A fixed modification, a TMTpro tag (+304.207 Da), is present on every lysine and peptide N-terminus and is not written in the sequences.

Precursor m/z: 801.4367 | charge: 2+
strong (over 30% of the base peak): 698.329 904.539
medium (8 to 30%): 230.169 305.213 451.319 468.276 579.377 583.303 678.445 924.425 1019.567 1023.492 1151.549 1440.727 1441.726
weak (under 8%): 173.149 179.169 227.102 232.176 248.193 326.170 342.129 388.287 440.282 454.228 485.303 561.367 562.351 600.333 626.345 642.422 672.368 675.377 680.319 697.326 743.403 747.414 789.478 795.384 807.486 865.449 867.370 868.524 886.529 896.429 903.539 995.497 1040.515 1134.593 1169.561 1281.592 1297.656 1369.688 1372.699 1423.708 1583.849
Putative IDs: {"YDDPEVQK": "confident, 99%"}
Error: -0.3 ppm | Share of listed intensity explained: 77% | Cleavages seen: 7 of 7 | Source protein: Stress-70 protein, mitochondrial (Hspa9, P38647) | Species: Mus musculus | Observed mass: 1600.859 Da | Residues whose order the peaks leave open: none
Matched peaks:
451.32 y1
579.38 y2
678.45 y3
807.49 y4
904.54 y5
1019.57 y6
1134.59 y7
468.28 b1
583.30 b2
698.33 b3
795.38 b4
924.43 b5
1023.49 b6
1151.55 b7
561.37 y2-H2O
562.35 y2-NH3
789.48 y4-H2O
886.53 y5-H2O
680.32 b3-H2O
440.28 a1
896.43 a5
995.50 a6
227.10 int PE
326.17 int PEV
342.13 int DPE
454.23 int PEVQ
305.21 cleaved tag

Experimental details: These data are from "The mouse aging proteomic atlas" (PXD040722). The sample originates from Mus musculus. Conditions of this sample: strain: C57BL/6J; genotype: wild type; mixed in run: ages 6, 15, 24 and 30 months. Proteolysis was carried out with trypsin. Data were collected on Orbitrap Fusion Lumos.